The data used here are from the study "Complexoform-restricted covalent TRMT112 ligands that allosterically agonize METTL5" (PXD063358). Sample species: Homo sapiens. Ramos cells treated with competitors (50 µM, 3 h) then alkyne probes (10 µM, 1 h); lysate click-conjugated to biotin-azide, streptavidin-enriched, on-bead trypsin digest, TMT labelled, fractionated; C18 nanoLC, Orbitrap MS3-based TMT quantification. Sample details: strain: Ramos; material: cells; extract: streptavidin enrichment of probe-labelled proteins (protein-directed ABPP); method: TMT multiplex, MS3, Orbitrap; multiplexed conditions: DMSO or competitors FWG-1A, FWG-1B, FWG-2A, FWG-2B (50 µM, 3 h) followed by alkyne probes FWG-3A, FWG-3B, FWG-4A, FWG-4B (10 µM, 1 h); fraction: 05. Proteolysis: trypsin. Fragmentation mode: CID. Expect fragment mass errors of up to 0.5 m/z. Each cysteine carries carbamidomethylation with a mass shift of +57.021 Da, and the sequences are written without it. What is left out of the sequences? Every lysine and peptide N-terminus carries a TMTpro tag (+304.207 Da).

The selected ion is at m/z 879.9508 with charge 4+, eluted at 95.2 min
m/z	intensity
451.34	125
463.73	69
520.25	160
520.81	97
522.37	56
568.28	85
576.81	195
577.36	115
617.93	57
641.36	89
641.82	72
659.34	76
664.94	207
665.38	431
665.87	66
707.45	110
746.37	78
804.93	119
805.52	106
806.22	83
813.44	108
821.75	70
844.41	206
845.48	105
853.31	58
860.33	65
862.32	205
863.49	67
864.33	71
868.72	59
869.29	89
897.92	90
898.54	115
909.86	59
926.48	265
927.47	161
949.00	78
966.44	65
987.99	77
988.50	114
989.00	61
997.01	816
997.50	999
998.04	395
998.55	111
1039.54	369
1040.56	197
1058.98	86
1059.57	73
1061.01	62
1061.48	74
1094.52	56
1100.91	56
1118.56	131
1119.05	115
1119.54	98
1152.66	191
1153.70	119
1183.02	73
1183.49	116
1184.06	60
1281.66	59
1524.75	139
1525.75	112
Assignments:
997.50	y15++
665.38	y15+++
1039.54	b6
926.48	b5
862.32	b12++
1040.56	b6 M+1
576.81	b7++
1152.66	b7
927.47	b5 M+1
520.25	b6++
1524.75	b10
1118.56	y17++
451.34	y1
1153.70	b7 M+1
804.93	y11++
1183.49	y18++
1525.75	b10 M+1
813.44	b4
897.92	y13++
869.29	y12++
641.36	b8++
987.99	y15-H2O++
1061.01	y16++
1281.66	b8
617.93	y8++
Interpretation: YEDTLLLEDQPTGENEMVIM[+15.9949]RPGNK [80%] / YEDTLLLEDQPTGENEM[+15.9949]VIMRPGNK [15%]
Organism: Homo sapiens | Precursor neutral mass: 3515.774 Da